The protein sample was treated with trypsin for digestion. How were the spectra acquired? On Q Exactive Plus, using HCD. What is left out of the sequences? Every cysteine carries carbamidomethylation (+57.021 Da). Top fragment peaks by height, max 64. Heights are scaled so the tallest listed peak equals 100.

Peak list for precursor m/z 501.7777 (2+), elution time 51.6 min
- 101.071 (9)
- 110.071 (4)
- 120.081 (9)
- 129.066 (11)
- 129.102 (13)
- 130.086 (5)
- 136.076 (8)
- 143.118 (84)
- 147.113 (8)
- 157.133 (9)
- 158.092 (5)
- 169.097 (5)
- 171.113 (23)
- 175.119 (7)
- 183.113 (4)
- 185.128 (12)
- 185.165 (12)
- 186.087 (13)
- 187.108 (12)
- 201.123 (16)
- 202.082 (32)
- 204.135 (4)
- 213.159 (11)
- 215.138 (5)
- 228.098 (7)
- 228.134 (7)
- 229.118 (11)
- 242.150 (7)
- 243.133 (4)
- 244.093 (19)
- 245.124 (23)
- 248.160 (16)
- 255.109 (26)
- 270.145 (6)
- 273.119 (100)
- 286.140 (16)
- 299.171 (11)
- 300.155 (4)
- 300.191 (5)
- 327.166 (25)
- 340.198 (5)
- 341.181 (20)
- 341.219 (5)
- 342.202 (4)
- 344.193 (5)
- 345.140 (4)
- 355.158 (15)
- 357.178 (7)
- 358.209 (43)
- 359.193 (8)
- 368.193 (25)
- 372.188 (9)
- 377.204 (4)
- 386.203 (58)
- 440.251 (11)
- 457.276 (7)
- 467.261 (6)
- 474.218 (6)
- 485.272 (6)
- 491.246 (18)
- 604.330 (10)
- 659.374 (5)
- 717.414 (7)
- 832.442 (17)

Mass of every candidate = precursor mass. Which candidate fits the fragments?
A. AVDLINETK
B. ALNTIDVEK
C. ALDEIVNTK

AVDLINETK, listed as A. Per candidate, the matched b and y ions number 9 for A, 3 for B and 4 for C.

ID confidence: high
Identified fragments: 143.118 [a2], 171.113 [b2], 491.246 [y4], 832.442 [y7], 248.160 [y2], 286.140 [b3], 129.102 [y1-H2O], 604.330 [y5], 147.113 [y1], 359.193 [y3-H2O], 717.414 [y6], 357.178 [int. INE], 474.218 [y4-NH3], 130.086 [y1-NH3], 341.219 [int. LIN], 377.204 [y3], 342.202 [int. DLI], 345.140 [int. NET]